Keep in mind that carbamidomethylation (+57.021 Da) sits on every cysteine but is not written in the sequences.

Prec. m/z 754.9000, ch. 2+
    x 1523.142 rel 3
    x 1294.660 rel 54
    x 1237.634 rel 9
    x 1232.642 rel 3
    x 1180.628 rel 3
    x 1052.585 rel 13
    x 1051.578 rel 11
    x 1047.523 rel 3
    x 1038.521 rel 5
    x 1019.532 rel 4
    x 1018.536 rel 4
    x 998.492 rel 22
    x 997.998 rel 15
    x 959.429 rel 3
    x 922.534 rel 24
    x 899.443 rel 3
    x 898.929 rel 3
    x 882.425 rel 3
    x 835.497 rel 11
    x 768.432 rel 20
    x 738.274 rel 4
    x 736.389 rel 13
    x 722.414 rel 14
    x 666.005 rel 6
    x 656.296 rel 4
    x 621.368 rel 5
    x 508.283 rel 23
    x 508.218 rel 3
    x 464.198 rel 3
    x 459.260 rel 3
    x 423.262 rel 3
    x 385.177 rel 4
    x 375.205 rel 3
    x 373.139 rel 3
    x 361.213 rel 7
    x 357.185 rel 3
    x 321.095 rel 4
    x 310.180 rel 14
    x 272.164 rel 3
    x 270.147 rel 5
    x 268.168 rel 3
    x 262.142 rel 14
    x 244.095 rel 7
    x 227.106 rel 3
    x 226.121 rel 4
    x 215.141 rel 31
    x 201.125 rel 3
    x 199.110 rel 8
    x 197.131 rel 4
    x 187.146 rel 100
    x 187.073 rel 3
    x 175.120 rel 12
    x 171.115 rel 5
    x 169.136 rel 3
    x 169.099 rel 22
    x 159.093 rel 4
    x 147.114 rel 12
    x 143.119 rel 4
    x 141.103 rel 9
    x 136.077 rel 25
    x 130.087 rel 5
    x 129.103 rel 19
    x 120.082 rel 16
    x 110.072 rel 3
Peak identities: 120.082 is Imm-F | 129.103 is y1-H2O | 130.087 is y1-NH3 | 143.119 is internal LG-CO | 147.114 is y1 | 171.115 is internal LG | 187.073 is internal GE | 187.146 is a2 | 197.131 is b2-H2O | 201.125 is internal SL | 215.141 is b2 | 244.095 is internal GGE | 262.142 is y2 | 272.164 is b3 | 361.213 is y3 | 373.139 is internal GGEE | 508.283 is y4 | 621.368 is y5 | 656.296 is b7-H2O | 722.414 is y6 | 835.497 is y7 | 922.534 is y8 | 1051.578 is y9 | 1052.585 is y9 isotope | 1180.628 is y10 | 1237.634 is y11 | 1294.660 is y12
Call: TLGGEESLTIFVDK
Chance of being right: 99%
Molecular formula: C67H109N15O24; Precursor mass error: +5.6 ppm; Residues the ladder does not order: T1-L2

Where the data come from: Biological source: Homo sapiens. Fragmentation technique: HCD.